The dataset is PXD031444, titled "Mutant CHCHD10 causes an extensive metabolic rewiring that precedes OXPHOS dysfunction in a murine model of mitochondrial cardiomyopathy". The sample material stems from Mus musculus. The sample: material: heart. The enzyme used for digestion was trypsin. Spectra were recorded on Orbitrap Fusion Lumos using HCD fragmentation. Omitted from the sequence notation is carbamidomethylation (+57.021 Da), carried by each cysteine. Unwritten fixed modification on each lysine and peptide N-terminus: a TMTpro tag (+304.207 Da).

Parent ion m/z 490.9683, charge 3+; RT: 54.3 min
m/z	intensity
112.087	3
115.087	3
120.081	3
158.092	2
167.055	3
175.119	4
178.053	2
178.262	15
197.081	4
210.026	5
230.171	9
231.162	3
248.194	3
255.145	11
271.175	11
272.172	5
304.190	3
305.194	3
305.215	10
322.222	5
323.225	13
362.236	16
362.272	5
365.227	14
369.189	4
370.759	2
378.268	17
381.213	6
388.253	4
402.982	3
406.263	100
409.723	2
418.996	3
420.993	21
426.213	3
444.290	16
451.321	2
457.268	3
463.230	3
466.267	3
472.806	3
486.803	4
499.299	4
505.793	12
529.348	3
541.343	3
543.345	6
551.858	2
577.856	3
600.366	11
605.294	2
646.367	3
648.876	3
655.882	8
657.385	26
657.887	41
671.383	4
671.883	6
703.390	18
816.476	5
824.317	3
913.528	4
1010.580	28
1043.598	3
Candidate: RPPLGFLNPR (99%)
Molecular formula: C62[13C]7H112N18[15N]2O15 | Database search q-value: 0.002 | Observed mass: 1469.883 Da | Stretches of unproven order: none
Marked peaks:
112.087	3	R-NH3 immonium
115.087	3	none
120.081	3	F immonium
158.092	2	y1-NH3
167.055	3	none
175.119	4	y1
178.053	2	none
178.262	15	none
197.081	4	none
210.026	5	none
230.171	9	none
231.162	3	b1²⁺
248.194	3	none
255.145	11	y2-NH3
271.175	11	b2-NH3²⁺
272.172	5	y2
304.190	3	none
305.194	3	none
305.215	10	tag ion
322.222	5	none
323.225	13	none
362.236	16	none
362.272	5	none
365.227	14	none
369.189	4	y3-NH3
370.759	2	none
378.268	17	none
381.213	6	none
388.253	4	none
402.982	3	none
406.263	100	none
409.723	2	none
418.996	3	none
420.993	21	none
426.213	3	none
444.290	16	none
451.321	2	none
457.268	3	y8²⁺
463.230	3	none
466.267	3	none
472.806	3	none
486.803	4	b6²⁺
499.299	4	y4
505.793	12	y9²⁺
529.348	3	none
541.343	3	b2-NH3
543.345	6	b7²⁺
551.858	2	none
577.856	3	none
600.366	11	b8²⁺
605.294	2	none
646.367	3	y5
648.876	3	none
655.882	8	none
657.385	26	none
657.887	41	none
671.383	4	none
671.883	6	none
703.390	18	y6
816.476	5	y7
824.317	3	none
913.528	4	y8
1010.580	28	y9
1043.598	3	none